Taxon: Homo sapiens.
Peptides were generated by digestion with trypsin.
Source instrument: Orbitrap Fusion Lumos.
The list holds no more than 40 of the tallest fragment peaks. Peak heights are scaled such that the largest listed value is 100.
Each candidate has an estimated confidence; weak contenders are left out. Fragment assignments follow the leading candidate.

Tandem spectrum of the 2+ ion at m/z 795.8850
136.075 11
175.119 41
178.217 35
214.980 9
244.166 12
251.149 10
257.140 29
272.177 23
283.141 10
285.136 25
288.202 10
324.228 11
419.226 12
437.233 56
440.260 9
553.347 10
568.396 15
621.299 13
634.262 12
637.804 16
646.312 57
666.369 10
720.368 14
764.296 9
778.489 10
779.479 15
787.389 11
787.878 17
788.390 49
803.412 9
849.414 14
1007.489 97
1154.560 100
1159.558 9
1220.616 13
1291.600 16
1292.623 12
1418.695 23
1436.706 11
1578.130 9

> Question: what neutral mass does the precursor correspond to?
The calculation (m/z − 1.00728) × 2 returns 1589.755 Da.

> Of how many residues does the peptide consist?
Peptide length = 14 residues.

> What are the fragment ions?
175.12 y1 +R, 621.30 y6, 720.37 y7 +V, 849.41 y8 +E, 1007.49 y10 +GT, 1154.56 y11 +F, 1291.60 y12 +H, 646.31 y12 2+, 437.23 b3 +WIH, 637.80 y12-NH3 2+, 419.23 b3-H2O, 272.18 a2, 787.39 precursor-NH3 2+, 257.14 int HF-CO, 285.14 int HF

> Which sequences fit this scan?
WIHFGTEVTNSSGR (firm, 99%)